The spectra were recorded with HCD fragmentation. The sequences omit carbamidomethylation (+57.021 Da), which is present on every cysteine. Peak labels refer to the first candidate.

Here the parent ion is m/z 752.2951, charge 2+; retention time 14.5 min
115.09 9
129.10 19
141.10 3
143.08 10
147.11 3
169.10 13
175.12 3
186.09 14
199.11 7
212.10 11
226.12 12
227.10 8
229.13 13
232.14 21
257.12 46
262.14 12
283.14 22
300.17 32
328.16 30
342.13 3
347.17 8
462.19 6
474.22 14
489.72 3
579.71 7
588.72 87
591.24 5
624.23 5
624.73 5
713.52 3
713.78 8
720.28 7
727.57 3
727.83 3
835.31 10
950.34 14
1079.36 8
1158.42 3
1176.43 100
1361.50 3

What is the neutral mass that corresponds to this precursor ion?
Neutral mass = 2 × (m/z − 1.00728) = 1502.576 Da.

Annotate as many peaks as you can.
115.09  a2+
141.10  internal AP-CO
143.08  b2+
169.10  internal AP
175.12  y1+
186.09  internal AGG
199.11  internal PE-CO
226.12  internal GAP
227.10  internal PE
229.13  a4+
232.14  y2+
257.12  b4+
283.14  internal GGAP
300.17  a5+
328.16  b5+
342.13  internal PED
347.17  y3+
462.19  y4+
579.71  y10-H2O++
588.72  y10++
591.24  y5+
624.23  y11++
624.73  y11++ iso1
720.28  y6+
835.31  y7+
950.34  y8+
1079.36  y9+
1158.42  y10-H2O+
1176.43  y10+
1361.50  y13+

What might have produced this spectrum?
AAGGAPEDDEEDDGR
Probability: 0.99

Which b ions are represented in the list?
b2, b4 and b5.